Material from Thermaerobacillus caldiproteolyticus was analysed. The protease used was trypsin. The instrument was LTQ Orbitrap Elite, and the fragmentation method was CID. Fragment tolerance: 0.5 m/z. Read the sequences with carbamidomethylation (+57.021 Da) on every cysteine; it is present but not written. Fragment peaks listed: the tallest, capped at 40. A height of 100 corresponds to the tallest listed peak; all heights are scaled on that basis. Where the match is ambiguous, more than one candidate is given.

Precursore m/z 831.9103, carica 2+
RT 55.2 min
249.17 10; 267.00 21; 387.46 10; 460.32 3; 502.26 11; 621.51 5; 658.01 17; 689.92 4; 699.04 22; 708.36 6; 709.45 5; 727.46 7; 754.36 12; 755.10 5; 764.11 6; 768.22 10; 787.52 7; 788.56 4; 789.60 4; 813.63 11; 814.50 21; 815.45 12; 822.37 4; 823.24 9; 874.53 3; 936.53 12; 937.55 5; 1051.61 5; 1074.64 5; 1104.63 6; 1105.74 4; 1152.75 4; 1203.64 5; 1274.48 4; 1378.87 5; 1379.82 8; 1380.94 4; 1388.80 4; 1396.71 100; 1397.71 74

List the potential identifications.
HEPFTDFTVEANKK [almost certain, 99%]

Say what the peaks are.
249.17,b2-H2O
267.00,b2
460.32,y4
689.92,y12-H2O^2
699.04,y12^2
727.46,b6
754.36,y13-H2O^2
823.24,precursor-H2O^2
874.53,b7
936.53,y8
937.55,y8 iso1
1051.61,y9
1074.64,b9
1152.75,y10
1203.64,b10
1274.48,b11
1378.87,y12-H2O
1379.82,y12-NH3
1380.94,y12-NH3 iso1
1388.80,b12
1396.71,y12
1397.71,y12 iso1